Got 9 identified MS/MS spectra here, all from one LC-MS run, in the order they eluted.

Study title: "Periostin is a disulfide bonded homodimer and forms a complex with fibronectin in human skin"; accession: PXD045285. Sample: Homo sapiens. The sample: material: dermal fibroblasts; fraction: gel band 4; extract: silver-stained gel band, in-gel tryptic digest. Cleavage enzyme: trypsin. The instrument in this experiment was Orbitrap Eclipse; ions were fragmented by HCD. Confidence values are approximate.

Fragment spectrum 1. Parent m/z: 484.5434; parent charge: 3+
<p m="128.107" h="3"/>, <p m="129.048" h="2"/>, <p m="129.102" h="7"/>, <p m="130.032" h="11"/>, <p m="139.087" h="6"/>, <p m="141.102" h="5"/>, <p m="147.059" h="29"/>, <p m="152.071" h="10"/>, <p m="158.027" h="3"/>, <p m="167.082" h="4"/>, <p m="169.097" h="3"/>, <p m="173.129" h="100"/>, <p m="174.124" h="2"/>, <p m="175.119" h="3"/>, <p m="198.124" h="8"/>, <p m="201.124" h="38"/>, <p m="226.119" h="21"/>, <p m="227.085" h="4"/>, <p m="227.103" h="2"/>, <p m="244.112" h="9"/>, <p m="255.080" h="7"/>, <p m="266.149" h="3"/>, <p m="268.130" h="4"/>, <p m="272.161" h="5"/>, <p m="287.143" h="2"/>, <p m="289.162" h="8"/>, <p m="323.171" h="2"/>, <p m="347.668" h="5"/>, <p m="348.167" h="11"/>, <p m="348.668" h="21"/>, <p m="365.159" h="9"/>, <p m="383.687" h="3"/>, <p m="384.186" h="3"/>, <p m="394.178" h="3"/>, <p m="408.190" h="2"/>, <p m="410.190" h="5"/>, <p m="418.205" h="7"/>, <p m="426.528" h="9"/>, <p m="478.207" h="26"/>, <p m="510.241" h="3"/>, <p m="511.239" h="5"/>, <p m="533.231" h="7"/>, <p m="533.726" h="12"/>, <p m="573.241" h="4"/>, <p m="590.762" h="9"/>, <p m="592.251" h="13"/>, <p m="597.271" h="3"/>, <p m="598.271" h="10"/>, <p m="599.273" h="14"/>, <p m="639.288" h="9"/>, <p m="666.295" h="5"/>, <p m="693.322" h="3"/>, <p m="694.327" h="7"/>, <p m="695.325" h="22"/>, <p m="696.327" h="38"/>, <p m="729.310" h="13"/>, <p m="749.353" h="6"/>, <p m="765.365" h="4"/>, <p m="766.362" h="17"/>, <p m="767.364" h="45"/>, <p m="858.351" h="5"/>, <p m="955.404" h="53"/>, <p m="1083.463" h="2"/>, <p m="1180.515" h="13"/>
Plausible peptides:
- C[+71.0371]PPQPEHC[+71.0371]EGGR	90%
Measured neutral mass: 1450.608 Da
Fragment annotation: y1 at 175.119, y3 at 289.162, y4 at 418.205, y5 at 592.251, y6 at 729.310, y6^2 at 365.159, y7 at 858.351, y8 at 955.404, y8^2 at 478.207, y9 at 1083.463, y10 at 1180.515, y10^2 at 590.762, y10^3 at 394.178, y11^2 at 639.288, y11^3 at 426.528, y9-18^2 at 533.231, y9-17^2 at 533.726, a1 at 147.059, a2 at 244.112, internal PPQ at 323.171

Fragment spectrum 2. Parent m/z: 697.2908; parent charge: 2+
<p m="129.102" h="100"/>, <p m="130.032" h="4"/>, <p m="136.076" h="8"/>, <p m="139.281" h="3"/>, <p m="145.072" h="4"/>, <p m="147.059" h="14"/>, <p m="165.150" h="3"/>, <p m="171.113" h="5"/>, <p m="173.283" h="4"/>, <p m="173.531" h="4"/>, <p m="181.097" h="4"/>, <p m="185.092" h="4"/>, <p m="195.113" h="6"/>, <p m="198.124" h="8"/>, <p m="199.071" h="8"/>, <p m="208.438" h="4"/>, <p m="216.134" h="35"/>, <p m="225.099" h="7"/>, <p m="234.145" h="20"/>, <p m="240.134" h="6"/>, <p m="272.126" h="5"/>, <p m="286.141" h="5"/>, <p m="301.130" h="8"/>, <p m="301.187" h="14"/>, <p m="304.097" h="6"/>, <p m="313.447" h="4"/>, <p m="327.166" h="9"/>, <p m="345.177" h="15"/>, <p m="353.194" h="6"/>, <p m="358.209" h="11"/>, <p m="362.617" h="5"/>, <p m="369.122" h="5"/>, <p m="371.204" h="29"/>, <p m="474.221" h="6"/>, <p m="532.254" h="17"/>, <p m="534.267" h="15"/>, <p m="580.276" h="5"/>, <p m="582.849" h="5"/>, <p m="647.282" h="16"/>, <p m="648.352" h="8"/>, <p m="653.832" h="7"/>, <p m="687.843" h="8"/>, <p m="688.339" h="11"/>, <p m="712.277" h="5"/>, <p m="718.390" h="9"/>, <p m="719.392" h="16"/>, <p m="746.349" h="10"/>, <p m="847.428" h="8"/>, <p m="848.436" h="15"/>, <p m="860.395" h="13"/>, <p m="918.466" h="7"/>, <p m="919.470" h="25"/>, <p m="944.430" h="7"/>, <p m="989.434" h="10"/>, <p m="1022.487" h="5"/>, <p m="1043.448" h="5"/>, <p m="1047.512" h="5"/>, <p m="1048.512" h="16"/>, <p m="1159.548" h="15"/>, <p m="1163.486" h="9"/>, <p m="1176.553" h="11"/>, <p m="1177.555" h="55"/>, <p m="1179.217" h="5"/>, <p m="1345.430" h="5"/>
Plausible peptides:
- ETC[+71.0371]ENVDC[+71.0371]GPGK	90%
Measured neutral mass: 1392.567 Da
Fragment annotation: y3 at 301.187, y4 at 358.209, y5 at 532.254, y6 at 647.282, y7 at 746.349, y8 at 860.395, y9 at 989.434, y10 at 1163.486, y1-18 at 129.102

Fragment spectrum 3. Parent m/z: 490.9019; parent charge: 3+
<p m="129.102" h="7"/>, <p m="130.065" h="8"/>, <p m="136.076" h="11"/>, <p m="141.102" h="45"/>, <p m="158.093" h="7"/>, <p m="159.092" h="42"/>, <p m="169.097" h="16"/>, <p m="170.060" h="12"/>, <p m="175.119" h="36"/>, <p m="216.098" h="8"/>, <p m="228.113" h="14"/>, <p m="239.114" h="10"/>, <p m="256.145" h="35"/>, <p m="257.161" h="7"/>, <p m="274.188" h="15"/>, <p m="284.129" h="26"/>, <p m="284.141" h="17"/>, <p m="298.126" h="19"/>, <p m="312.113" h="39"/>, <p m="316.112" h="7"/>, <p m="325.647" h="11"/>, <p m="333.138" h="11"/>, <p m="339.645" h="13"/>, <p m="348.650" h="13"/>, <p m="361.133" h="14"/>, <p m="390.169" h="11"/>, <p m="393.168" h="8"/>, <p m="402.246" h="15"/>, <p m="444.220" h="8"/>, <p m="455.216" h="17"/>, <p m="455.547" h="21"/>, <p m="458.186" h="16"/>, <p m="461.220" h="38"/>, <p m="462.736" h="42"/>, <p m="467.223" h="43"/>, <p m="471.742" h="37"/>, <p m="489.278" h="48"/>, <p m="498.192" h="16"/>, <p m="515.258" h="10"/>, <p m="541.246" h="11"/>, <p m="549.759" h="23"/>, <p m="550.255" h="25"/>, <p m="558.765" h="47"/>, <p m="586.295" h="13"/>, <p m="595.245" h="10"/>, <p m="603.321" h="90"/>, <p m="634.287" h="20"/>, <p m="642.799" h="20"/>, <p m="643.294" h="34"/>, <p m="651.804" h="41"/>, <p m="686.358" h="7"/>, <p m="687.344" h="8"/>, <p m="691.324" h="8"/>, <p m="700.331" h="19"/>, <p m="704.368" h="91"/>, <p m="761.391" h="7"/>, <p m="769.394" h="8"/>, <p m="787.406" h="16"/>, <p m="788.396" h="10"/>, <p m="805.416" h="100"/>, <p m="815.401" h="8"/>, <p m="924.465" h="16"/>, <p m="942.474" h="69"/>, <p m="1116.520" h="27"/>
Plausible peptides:
- APWC[+71.0371]HTTNSQVR	90%
Measured neutral mass: 1469.684 Da
Fragment annotation: y1 at 175.119, y2 at 274.188, y3 at 402.246, y4 at 489.278, y5 at 603.321, y6 at 704.368, y7 at 805.416, y8 at 942.474, y8^2 at 471.742, y9 at 1116.520, y9^2 at 558.765, y10^2 at 651.804, y11^2 at 700.331, y11^3 at 467.223, b2 at 169.097, y1-17 at 158.093, y2-17 at 257.161, y5-17 at 586.295, y6-18 at 686.358, y6-17 at 687.344, y7-18 at 787.406, y7-17 at 788.396, y8-18 at 924.465, y8-18^2 at 462.736, y9-18^2 at 549.759, y9-17^2 at 550.255, y10-18^2 at 642.799, y10-17^2 at 643.294, y11-18^2 at 691.324, a2 at 141.102, internal TN at 216.098, internal HT at 239.114, internal PW-28 at 256.145, internal PW at 284.141, internal C[+71.0371]H at 312.113, internal WC[+71.0371]-28 at 333.138, internal WC[+71.0371] at 361.133, internal PWC[+71.0371] at 458.186, internal WC[+71.0371]H at 498.192, internal PWC[+71.0371]H at 595.245, Imm-W at 159.092

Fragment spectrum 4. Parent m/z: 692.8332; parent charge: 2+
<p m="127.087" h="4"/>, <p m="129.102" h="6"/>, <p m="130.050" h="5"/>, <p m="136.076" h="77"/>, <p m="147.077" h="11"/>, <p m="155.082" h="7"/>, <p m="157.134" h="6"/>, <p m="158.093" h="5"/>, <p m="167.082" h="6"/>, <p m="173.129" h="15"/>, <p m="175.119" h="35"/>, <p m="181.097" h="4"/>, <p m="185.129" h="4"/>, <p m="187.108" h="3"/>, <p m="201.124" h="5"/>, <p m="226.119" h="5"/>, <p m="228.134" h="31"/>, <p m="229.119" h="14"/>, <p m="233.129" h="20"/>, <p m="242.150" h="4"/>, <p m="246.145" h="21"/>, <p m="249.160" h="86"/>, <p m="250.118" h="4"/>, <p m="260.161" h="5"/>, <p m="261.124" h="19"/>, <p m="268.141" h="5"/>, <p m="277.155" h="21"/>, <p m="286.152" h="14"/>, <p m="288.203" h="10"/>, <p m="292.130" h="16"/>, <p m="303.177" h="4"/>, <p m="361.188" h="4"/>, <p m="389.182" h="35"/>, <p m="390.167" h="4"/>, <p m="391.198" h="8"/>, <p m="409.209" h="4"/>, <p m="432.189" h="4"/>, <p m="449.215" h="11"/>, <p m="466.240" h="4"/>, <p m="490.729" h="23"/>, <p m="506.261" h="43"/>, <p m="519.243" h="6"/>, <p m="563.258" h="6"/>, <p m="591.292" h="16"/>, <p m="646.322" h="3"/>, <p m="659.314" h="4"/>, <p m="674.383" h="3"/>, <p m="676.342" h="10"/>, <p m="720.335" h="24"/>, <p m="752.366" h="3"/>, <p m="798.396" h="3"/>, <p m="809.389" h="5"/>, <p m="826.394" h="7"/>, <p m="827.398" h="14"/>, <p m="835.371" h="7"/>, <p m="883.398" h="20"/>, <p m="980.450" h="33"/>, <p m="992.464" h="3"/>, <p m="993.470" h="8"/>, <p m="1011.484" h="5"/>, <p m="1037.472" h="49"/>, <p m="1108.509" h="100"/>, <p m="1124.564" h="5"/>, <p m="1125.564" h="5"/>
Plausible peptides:
- YIAGPYEC[+71.0371]EIR	90%
Measured neutral mass: 1383.652 Da
Fragment annotation: y1 at 175.119, y2 at 288.203, y4 at 591.292, y5 at 720.335, y6 at 883.398, y7 at 980.450, y7^2 at 490.729, y8 at 1037.472, y8^2 at 519.243, y9 at 1108.509, b2 at 277.155, y1-17 at 158.093, a2 at 249.160, internal GP-28 at 127.087, internal GP at 155.082, internal IA-28 at 157.134, internal IA at 185.129, internal AGP at 226.119, internal PY-28 at 233.129, internal IAG at 242.150, internal PY at 261.124, internal AGPY at 389.182, internal PYE at 390.167, Imm-Y at 136.076

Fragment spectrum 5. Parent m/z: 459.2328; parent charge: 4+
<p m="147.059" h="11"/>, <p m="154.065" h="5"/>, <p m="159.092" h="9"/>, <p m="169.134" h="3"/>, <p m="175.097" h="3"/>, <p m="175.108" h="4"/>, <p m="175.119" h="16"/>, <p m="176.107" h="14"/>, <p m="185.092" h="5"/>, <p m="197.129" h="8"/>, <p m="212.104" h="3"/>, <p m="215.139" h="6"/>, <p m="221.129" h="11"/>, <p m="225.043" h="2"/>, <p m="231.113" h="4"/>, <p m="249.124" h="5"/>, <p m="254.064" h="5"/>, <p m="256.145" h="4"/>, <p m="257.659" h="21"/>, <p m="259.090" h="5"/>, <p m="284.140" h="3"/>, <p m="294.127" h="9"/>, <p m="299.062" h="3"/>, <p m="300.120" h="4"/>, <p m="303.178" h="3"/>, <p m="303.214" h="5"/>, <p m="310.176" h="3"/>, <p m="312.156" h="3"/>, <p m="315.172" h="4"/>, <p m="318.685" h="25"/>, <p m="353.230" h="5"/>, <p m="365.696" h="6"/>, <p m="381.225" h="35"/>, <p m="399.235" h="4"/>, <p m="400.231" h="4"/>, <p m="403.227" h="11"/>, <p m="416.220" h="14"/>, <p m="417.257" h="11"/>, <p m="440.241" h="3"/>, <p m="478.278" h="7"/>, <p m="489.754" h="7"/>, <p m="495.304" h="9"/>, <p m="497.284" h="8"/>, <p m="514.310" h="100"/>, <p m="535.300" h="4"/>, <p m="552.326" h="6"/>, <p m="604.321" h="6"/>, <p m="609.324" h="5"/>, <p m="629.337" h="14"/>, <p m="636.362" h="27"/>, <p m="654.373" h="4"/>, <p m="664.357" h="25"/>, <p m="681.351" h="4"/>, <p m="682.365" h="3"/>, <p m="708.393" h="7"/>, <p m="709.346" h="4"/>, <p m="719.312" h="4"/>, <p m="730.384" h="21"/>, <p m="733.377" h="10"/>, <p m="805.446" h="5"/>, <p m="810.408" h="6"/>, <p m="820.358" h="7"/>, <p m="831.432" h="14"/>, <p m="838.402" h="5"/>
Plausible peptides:
- ELRPWC[+71.0371]FTTDPNKR	90%
Measured neutral mass: 1832.902 Da
Fragment annotation: y1 at 175.119, y2 at 303.214, y3 at 417.257, y4 at 514.310, y4^2 at 257.659, y5 at 629.337, y5^2 at 315.172, y6 at 730.384, y6^2 at 365.696, y7 at 831.432, y7^2 at 416.220, y8^2 at 489.754, b3 at 399.235, b5 at 682.365, y3-17 at 400.231, y4-17 at 497.284, b3-18 at 381.225, b4-18 at 478.278, b5-18 at 664.357, b6-18 at 838.402, a2 at 215.139, a5 at 654.373, internal PN at 212.104, internal FT-28 at 221.129, internal FT-18 at 231.113, internal FT at 249.124, internal PW-28 at 256.145, internal PW at 284.140, internal RPW at 440.241, Imm-W at 159.092

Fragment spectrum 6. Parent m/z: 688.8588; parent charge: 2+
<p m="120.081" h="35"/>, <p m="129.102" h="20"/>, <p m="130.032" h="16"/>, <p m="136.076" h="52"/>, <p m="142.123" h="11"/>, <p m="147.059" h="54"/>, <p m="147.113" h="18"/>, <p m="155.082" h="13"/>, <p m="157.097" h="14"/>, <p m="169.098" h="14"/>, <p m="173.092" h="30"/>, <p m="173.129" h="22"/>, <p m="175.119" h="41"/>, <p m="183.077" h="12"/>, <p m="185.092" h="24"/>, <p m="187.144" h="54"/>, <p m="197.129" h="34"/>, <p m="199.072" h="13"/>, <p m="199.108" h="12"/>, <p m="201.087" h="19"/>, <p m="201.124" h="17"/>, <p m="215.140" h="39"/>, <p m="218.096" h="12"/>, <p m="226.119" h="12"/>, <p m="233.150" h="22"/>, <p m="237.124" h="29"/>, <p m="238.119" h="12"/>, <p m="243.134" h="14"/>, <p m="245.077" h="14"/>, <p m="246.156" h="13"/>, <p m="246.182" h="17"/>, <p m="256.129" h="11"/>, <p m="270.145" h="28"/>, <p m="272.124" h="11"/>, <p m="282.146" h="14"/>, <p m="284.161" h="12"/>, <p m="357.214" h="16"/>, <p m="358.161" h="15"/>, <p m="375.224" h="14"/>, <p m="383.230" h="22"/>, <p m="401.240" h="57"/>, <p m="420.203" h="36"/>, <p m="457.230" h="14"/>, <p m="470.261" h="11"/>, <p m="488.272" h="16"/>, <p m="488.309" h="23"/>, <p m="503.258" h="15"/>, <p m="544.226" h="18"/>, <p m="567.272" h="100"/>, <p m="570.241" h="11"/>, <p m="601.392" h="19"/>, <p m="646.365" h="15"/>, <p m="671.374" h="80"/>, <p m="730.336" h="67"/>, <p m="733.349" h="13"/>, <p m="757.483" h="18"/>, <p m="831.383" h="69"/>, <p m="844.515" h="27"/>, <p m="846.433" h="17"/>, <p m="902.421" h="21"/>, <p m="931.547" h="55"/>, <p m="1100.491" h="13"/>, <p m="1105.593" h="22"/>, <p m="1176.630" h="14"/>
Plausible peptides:
- EAAC[+71.0371]SSGVLLEVK	90%
Measured neutral mass: 1375.703 Da
Fragment annotation: y1 at 147.113, y2 at 246.182, y3 at 375.224, y4 at 488.309, y5 at 601.392, y7 at 757.483, y8 at 844.515, y9 at 931.547, y10 at 1105.593, y11 at 1176.630, b2 at 201.087, b3 at 272.124, y1-18 at 129.102, y3-18 at 357.214, b2-18 at 183.077, a2 at 173.092

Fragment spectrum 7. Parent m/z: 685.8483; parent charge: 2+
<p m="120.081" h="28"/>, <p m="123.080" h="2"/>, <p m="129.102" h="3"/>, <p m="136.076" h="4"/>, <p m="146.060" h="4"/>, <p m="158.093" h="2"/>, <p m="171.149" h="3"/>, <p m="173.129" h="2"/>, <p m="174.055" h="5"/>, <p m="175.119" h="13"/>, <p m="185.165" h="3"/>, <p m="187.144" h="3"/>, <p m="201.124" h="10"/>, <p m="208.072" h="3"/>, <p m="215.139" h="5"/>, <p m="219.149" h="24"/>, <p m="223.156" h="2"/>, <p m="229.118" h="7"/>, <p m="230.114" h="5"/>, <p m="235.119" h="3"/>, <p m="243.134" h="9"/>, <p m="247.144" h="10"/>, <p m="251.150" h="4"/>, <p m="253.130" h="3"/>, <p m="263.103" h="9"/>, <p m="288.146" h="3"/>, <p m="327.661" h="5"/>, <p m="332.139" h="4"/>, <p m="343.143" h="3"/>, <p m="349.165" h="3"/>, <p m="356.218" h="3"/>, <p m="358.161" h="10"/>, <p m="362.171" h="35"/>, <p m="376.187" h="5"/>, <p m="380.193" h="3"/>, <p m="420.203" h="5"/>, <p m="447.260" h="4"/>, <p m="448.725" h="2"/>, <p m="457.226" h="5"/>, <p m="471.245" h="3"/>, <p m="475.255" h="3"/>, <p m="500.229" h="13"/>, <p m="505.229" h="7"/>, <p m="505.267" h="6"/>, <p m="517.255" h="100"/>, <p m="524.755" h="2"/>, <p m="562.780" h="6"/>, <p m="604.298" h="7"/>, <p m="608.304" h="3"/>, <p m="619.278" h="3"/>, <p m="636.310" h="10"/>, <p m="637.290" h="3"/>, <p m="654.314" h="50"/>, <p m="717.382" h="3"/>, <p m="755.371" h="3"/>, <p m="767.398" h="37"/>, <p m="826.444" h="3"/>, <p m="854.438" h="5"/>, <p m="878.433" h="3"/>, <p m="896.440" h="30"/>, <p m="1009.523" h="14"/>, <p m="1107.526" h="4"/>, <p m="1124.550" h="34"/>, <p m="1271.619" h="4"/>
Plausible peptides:
- VFDLELHPAC[+71.0371]R	90%
Measured neutral mass: 1369.682 Da
Fragment annotation: y1 at 175.119, y2 at 349.165, y3 at 420.203, y4 at 517.255, y5 at 654.314, y5^2 at 327.661, y6 at 767.398, y7 at 896.440, y7^2 at 448.725, y8 at 1009.523, y8^2 at 505.267, y9 at 1124.550, y9^2 at 562.780, y10 at 1271.619, y10^2 at 636.310, b2 at 247.144, b3 at 362.171, b4 at 475.255, b5 at 604.298, b6 at 717.382, b7 at 854.438, y1-17 at 158.093, y2-17 at 332.139, y4-17 at 500.229, y5-17 at 637.290, y7-18 at 878.433, y9-17 at 1107.526, a2 at 219.149, a4 at 447.260, a7 at 826.444, internal DL-28 at 201.124, internal LE-28 at 215.139, internal LH-28 at 223.156, internal DL at 229.118, internal HP at 235.119, internal LE at 243.134, internal LH at 251.150, internal FD at 263.103, internal PAC[+71.0371] at 343.143, internal LEL at 356.218, internal DLE at 358.161, internal FDL at 376.187, internal ELH at 380.193, internal DLEL at 471.245, internal FDLE at 505.229, Imm-F at 120.081

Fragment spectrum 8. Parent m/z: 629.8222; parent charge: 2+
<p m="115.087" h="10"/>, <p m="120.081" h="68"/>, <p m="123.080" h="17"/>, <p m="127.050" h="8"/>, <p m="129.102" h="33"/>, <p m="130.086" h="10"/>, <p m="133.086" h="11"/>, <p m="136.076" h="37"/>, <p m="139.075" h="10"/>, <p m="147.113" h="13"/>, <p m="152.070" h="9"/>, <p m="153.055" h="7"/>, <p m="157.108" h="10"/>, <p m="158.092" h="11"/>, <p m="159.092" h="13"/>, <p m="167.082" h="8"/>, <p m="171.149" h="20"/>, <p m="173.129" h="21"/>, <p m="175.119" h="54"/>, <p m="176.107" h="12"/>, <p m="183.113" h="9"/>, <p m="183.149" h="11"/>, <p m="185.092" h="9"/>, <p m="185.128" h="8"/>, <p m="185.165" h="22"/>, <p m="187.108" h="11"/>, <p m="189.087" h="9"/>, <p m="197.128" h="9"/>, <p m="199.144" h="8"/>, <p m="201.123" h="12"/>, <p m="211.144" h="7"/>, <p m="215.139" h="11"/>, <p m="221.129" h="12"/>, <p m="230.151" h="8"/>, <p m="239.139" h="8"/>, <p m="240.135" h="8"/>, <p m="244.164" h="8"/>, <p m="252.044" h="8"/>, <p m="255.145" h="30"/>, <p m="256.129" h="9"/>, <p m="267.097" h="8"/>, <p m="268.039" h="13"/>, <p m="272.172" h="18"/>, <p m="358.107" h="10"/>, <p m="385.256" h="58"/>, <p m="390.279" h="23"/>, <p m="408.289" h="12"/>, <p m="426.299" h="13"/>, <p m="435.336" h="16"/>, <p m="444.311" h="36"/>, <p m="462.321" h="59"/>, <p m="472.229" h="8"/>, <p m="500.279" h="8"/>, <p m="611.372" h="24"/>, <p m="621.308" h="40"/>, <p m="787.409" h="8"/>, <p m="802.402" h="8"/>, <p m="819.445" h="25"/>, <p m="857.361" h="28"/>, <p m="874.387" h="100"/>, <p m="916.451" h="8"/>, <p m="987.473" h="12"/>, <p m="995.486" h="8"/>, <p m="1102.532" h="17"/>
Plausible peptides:
- RWELC[+71.0371]DIPR	90%
Measured neutral mass: 1257.630 Da
Fragment annotation: y1 at 175.119, y2 at 272.172, y3 at 385.256, y4 at 500.279, y6 at 787.409, y7 at 916.451, y8 at 1102.532, b3 at 472.229, b6 at 874.387, b7 at 987.473, y1-18 at 157.108, y1-17 at 158.092, y2-17 at 255.145, b6-17 at 857.361, precursor-17^2 at 621.308, Imm-W at 159.092

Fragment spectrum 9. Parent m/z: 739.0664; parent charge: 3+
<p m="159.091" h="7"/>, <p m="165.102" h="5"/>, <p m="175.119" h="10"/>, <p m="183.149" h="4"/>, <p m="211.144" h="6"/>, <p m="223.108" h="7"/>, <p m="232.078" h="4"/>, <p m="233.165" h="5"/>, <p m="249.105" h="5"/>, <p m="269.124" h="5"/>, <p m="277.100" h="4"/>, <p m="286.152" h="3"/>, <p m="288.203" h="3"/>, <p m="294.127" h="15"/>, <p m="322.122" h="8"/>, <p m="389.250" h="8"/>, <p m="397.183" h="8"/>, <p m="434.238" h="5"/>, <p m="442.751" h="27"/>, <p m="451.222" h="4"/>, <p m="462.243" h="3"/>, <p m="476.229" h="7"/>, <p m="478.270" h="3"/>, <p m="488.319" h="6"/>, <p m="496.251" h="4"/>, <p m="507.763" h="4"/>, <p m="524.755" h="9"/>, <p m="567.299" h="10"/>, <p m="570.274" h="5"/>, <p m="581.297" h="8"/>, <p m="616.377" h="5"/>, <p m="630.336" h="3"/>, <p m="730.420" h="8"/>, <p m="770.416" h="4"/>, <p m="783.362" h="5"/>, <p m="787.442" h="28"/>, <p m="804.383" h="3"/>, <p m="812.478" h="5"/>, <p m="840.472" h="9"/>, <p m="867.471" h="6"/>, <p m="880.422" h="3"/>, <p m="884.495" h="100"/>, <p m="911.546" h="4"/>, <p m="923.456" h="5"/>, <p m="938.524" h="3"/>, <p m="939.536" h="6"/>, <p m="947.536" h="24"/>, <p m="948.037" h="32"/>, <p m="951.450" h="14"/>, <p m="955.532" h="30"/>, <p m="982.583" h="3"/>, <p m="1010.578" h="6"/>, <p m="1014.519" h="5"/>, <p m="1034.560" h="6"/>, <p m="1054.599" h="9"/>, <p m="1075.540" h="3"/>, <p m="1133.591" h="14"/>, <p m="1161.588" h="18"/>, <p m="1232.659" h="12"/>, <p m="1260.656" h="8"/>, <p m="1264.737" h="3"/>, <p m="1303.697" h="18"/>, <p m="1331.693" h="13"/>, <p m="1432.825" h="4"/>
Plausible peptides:
- FC[+71.0371]GTFRPAPLVAPGNQVTLR	90%
Measured neutral mass: 2214.177 Da
Fragment annotation: y1 at 175.119, y2 at 288.203, y3 at 389.250, y4 at 488.319, y5 at 616.377, y6 at 730.420, y7 at 787.442, y8 at 884.495, y8^2 at 442.751, y9 at 955.532, y9^2 at 478.270, y10 at 1054.599, y12 at 1264.737, y14 at 1432.825, y18^2 at 947.536, y19^2 at 1034.560, b2 at 322.122, b6 at 783.362, b8 at 951.450, b8^2 at 476.229, b9^2 at 524.755, b10 at 1161.588, b10^2 at 581.297, b11 at 1260.656, b12 at 1331.693, y7-17 at 770.416, y8-17 at 867.471, y8-17^2 at 434.238, y18-18^2 at 938.524, a2 at 294.127, a8 at 923.456, a10 at 1133.591, a11 at 1232.659, a12 at 1303.697, internal PL-28 at 183.149, internal PL at 211.144, internal PGN at 269.124, internal PGNQ at 397.183, internal GTFR at 462.243, internal PGNQV at 496.251, y18^2 M+1 at 948.037